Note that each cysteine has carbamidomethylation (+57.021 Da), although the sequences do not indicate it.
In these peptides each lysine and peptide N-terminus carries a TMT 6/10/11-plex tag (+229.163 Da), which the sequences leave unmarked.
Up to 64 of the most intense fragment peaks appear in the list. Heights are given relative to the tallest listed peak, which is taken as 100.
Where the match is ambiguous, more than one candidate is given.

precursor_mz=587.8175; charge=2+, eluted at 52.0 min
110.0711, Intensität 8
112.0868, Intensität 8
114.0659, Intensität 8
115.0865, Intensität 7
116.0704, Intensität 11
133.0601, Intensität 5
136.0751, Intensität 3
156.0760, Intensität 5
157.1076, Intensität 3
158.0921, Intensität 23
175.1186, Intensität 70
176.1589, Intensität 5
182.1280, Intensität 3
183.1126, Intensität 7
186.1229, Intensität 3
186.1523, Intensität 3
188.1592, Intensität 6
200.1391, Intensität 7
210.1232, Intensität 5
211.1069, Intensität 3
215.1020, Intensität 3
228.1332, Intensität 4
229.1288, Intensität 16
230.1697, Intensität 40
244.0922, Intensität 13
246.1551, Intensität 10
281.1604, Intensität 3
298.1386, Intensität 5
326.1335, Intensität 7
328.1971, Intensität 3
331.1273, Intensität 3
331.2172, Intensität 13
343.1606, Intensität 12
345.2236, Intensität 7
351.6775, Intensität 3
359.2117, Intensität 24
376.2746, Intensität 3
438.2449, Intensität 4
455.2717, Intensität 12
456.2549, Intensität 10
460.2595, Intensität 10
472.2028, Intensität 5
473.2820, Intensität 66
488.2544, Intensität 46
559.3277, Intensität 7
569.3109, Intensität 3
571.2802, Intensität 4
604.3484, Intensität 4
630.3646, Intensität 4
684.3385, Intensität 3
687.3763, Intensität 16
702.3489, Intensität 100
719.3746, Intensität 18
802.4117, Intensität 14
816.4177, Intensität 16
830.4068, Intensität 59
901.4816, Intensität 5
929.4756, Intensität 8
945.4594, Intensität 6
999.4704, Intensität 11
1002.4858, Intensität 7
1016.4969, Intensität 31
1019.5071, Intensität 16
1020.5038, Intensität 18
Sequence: EEVDQVAR
Confidence: near certain, 99%
Modified residues: only the fixed ones
Mass error: +1.0 ppm
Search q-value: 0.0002
From protein: Protein SCO1 homolog, mitochondrial (SCO1, O75880)
Position in protein: 232-239
Organism: Homo sapiens
Observed mass: 1173.620 Da
Stretches of unproven order: V3-D4
Ion assignments:
ion	m/z
y1	175.12
y2	246.16
y3	345.22
y4	473.28
y6	687.38
y7	816.42
b1	359.21
b2	488.25
b4	702.35
b5	830.41
b6	929.48
y1-H2O	157.11
y1-NH3	158.09
y2-NH3	229.13
y3-NH3	328.20
y4-H2O	455.27
y4-NH3	456.25
y5-NH3	571.28
b3-H2O	569.31
b4-H2O	684.34
a1	331.22
a2	460.26
a3	559.33
a5	802.41
a6	901.48
QV-CO internal	200.14
VD internal	215.10
QV internal	228.13
DQ internal	244.09
VDQ internal	343.16
EVDQ internal	472.20
immonium R-NH3	112.09
tag ion	230.17

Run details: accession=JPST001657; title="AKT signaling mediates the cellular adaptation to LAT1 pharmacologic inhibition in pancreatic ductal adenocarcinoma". The sample was taken from Homo sapiens. The sample: strain: MIA PaCa-2; material: cells. The sample was digested using trypsin. Spectra from Q Exactive.